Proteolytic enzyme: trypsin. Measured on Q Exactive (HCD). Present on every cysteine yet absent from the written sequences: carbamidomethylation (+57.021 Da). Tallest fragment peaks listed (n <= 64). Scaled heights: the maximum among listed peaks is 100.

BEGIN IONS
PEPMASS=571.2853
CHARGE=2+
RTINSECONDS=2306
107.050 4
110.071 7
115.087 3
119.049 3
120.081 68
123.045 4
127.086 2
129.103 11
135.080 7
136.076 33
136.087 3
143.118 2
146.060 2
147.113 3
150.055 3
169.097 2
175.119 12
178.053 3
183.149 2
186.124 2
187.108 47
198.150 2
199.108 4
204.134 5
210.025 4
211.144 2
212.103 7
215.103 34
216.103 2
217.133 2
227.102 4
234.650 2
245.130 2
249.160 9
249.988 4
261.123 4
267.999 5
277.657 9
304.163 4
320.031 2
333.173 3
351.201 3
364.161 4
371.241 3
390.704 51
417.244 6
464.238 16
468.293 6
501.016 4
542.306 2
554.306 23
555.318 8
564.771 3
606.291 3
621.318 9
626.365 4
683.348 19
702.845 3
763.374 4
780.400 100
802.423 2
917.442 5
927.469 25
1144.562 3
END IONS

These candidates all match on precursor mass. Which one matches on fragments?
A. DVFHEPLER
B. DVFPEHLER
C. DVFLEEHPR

The answer is DVFPEHLER, option B. Count of matched b and y ions: 8 for A, 11 for B and 6 for C.

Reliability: 0.99
Fragment ions: 780.400 y6, 120.081 immonium F, 390.704 y6 2+, 187.108 a2, 215.103 b2, 927.469 y7, 554.306 y4, 683.348 y5, 464.238 y7 2+, 175.119 y1, 277.657 y4 2+, 110.071 immonium H, 417.244 y3, 304.163 y2, 199.108 int. PE-CO, 227.102 int. PE, 763.374 y6-NH3, 364.161 int. PEH, 333.173 y5-H2O 2+, 606.291 int. PEHLE, 217.133 int. FP-CO, 245.130 int. FP